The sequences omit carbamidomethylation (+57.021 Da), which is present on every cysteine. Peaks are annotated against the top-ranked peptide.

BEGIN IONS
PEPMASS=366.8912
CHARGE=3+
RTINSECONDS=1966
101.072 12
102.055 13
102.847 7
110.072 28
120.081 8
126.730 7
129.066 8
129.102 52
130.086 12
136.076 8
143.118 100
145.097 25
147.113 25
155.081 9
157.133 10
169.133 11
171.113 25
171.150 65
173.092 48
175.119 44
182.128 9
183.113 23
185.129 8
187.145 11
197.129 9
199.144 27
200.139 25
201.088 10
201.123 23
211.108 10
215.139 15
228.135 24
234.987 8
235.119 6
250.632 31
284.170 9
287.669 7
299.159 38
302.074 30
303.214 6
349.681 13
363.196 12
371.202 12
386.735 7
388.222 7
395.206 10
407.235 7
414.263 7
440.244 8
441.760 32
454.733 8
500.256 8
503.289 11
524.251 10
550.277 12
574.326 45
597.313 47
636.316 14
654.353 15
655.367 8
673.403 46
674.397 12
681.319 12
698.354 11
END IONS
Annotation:
ion	m/z
imm(Q)	101.072
imm(E)	102.055
a2	171.150
y1	175.119
b2	199.144
y5^2	287.669
y2	303.214
y7^2	386.735
y8-H2O^2	441.760
y4	503.289
y5	574.326
y6	673.403
Proposed sequence: VVQVVAEAKR 0.99
Elemental formula: C48H87N15O14 | Taxon: Liquorilactobacillus hordei | Order not fixed by the main ion series: E7-A8

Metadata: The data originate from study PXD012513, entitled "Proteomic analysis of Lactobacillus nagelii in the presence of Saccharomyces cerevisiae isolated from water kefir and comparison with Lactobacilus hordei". Experimental condition: organism: Liquorilactobacillus hordei; strain: TMW 1.1822; material: whole culture cells; treatment: none (single culture); time: 10 hour; medium: water kefir medium. Enzyme used for proteolysis: trypsin. Acquired on Q Exactive HF with HCD.